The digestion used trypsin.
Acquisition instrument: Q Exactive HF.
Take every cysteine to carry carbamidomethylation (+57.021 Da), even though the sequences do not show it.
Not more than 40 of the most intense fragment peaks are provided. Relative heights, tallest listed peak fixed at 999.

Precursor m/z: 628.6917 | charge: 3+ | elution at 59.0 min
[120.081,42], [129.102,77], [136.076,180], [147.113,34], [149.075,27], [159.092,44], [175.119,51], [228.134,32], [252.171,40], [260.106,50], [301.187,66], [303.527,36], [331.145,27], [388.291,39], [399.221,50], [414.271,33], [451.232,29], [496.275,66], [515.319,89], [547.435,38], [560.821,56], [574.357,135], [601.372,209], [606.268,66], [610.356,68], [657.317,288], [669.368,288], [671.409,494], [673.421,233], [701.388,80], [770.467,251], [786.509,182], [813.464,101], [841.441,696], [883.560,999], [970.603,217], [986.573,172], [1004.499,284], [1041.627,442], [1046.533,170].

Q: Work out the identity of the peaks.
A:
147.113  y1 +K
301.187  y3 +GP
414.271  y4 +I
515.319  y5 +T
671.409  y7 +GV
1041.627  y11
260.106  b2 +MQ
331.145  b3 +A
129.102  y1-18
228.134  AGV internal

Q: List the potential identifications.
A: MQAGVDKLATVVGVTIGPK
Match confidence: 99%

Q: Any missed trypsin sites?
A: 1 missed, following K7.

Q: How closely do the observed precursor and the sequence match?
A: The theoretical value, m/z 628.6923, yields a relative error of -0.9 ppm.

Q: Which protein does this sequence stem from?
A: Uncharacterized protein (CHLRE_17g741450v5, A0A2K3CRS9), residues 46 to 64; the same sequence is also encoded elsewhere (other genes: 2).

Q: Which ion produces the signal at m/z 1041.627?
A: That's y11 at m/z 1041.627, in other words the last 11 residues (ATVVGVTIGPK), charge 1+.